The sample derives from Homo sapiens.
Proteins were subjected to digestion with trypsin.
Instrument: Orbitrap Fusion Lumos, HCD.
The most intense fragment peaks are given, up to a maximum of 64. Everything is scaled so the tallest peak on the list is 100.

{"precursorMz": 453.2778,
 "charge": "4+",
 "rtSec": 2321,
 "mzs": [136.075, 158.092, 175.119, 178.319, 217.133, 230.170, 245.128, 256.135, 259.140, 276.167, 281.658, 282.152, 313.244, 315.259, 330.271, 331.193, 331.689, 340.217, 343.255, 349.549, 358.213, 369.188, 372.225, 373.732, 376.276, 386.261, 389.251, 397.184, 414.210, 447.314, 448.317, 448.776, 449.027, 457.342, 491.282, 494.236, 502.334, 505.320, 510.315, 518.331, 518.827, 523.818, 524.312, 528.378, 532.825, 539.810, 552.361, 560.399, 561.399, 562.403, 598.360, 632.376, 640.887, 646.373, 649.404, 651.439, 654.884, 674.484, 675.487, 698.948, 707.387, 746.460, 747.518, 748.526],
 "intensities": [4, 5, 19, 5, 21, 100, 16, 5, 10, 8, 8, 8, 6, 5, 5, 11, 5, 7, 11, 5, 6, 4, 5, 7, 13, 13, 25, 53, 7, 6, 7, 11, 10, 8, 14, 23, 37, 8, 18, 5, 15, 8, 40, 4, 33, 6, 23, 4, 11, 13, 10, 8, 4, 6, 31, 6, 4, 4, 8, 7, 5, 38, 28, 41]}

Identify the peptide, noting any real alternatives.
1) QERPPVK[+229.1629]PFILTR	near certain

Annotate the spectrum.
y1 at 175.119, y2 at 276.167, y3 at 389.251, y4 at 502.334, y5 at 649.404, y6 at 746.460, y6++ at 373.732, y7++ at 552.361, y10++ at 698.948, y11+++ at 518.331, b3 at 414.210, b4++ at 256.135, b6 at 707.387, b7++ at 532.825, b9++ at 654.884, y1-NH3 at 158.092, y2-NH3 at 259.140, y3-NH3 at 372.225, y5-NH3 at 632.376, b3-NH3 at 397.184, b4-NH3 at 494.236, b7-H2O++ at 523.818, b7-NH3++ at 524.312, b9-NH3++ at 646.373, parent-H2O++++ at 448.776, int PF-CO at 217.133, int PF at 245.128, int PFI at 358.213, int PPVK[+229.1629] at 651.439, intact tag at 230.170, parent-H2O++++ iso1 at 449.027

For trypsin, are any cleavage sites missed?
No.

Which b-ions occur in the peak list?
b3, b4, b6, b7 and b9.

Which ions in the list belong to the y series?
y1, y2, y3, y4, y5, y6, y7, y10 and y11.

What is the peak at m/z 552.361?
m/z 552.361 is labelled y7++, which refers to the last 7 residues (KPFILTR), charge 2+.